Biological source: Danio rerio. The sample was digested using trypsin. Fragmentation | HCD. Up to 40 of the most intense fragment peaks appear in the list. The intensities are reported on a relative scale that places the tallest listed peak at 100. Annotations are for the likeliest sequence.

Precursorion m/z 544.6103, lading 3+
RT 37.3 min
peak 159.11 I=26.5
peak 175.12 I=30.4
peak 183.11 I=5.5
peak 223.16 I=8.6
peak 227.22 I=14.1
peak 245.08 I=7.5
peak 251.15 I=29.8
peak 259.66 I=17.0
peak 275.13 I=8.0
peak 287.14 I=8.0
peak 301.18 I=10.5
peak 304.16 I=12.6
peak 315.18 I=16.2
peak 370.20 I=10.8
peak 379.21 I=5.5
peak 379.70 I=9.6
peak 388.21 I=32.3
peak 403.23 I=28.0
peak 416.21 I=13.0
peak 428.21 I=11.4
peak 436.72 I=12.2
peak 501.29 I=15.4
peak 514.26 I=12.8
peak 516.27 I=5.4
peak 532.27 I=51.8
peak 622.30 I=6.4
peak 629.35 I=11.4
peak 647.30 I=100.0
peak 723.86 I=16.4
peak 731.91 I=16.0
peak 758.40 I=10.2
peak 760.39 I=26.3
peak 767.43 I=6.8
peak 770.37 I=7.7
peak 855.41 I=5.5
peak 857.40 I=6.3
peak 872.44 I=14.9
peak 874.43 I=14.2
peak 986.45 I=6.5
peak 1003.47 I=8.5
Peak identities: 175.12 -> y1 | 304.16 -> y2 | 403.23 -> y3 | 532.27 -> y4 | 647.30 -> y5 | 760.39 -> y6 | 874.43 -> y7 | 1003.47 -> y8 | 251.15 -> b2 | 388.21 -> b3 | 501.29 -> b4 | 629.35 -> b5 | 315.18 -> b5^2 | 758.40 -> b6 | 379.70 -> b6^2 | 872.44 -> b7 | 436.72 -> b7^2 | 287.14 -> y2-17 | 514.26 -> y4-18 | 857.40 -> y7-17 | 986.45 -> y8-17 | 370.20 -> b3-18 | 855.41 -> b7-17 | 428.21 -> b7-17^2 | 223.16 -> a2 | 245.08 -> internal-DE | 275.13 -> internal-HH | 379.21 -> internal-HLQ | 516.27 -> internal-HHLQ
Likeliest peptide: LHHLQENLDEVER (confidence 0.99)
Mods: none
Molecular formula: C69H110N22O24
Monoisotopic mass: 1630.8063 Da
Mass error: +1.7 ppm
Bond coverage: 11 of 12
Protein's organism: Danio rerio
Neutral mass: 1630.809 Da
Residues the ladder does not order: L1-H2